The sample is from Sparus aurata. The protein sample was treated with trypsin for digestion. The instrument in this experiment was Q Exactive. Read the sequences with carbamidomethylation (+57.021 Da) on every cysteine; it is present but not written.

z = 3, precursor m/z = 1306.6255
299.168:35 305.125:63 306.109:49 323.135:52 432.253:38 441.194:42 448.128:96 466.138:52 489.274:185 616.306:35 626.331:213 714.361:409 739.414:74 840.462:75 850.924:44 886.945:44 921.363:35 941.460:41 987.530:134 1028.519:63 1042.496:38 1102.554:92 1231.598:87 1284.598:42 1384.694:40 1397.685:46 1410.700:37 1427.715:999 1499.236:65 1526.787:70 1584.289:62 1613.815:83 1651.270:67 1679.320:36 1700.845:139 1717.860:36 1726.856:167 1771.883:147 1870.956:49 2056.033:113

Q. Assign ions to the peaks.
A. 299.168: internal QIG; 306.109: b3; 432.253: y4; 441.194: internal PVED; 448.128: b4-H2O; 466.138: b4; 489.274: y5; 616.306: y11^2; 626.331: y6; 714.361: y13^2; 739.414: y7; 840.462: y8; 850.924: y16^2; 987.530: y9; 1028.519: y20^2; 1102.554: y10; 1231.598: y11; 1410.700: y13-NH3; 1427.715: y13; 1499.236: y28^2; 1526.787: y14; 1584.289: y30^2; 1613.815: y15; 1700.845: y16; 1717.860: y33-H2O^2; 1726.856: y33^2; 1771.883: y17; 1870.956: y18; 2056.033: y20

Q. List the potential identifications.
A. SMSCPSTGLTEENLNQIGQVASSVPVEDFTIHGGLSR
Probability correct: 99%